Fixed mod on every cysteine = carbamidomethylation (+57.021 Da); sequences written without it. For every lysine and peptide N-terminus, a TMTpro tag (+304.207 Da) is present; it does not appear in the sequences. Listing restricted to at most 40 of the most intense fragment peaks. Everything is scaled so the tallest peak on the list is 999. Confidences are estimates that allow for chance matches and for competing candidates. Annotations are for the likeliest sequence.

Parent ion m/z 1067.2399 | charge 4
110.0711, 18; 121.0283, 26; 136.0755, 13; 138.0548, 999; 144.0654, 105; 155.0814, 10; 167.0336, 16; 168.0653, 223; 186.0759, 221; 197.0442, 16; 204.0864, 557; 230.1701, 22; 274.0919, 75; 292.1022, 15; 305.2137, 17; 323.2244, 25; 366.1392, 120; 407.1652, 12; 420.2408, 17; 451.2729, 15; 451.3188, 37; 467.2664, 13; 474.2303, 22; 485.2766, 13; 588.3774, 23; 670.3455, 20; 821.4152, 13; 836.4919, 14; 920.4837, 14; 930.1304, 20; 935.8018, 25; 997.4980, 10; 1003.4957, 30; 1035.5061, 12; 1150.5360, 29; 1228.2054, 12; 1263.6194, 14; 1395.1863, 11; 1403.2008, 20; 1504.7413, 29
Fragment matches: [(110.07, "immonium H"), (136.08, "immonium Y"), (138.05, "oxonium HexNAc fragment"), (144.07, "oxonium HexNAc fragment"), (168.07, "oxonium HexNAc-2H2O"), (186.08, "oxonium HexNAc-H2O"), (204.09, "oxonium HexNAc"), (305.21, "tag ion"), (366.14, "oxonium HexHexNAc"), (420.24, "b1"), (451.32, "y1"), (588.38, "y2"), (821.42, "b4"), (836.49, "y4"), (920.48, "b5"), (935.80, "Y0^3"), (1003.50, "Y1^3"), (1035.51, "b6"), (1150.54, "b7"), (1263.62, "b8"), (1403.20, "Y0^2"), (1504.74, "Y1^2")]
Plausible peptides:
1) DQCIVDDITYNVNDTFHK, glycosylated (about 1461 Da of glycan, composition uncertain) | fairly high
Observed mass: 4264.930 Da

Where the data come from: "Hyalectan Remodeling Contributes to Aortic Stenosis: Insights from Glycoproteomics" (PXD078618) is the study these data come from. This one is from Homo sapiens. Guanidine HCl extracts of valve leaflets; reduction, alkylation, trypsin/LysC digestion, C18 cleanup, TMTpro 16plex labelling, HILIC-Z glycopeptide enrichment into 16 fractions; nanoLC C18 on Orbitrap Ascend with HCD-alt-EThcD. Recorded for this sample: material: aortic valve leaflet; extract: guanidine HCl extract, glycopeptide enriched (HILIC-Z); multiplexed groups: control valve, noncalcified and calcified regions of diseased valve, pooled reference. The protease used was trypsin. Instrument: Orbitrap Ascend (fragmentation by HCD).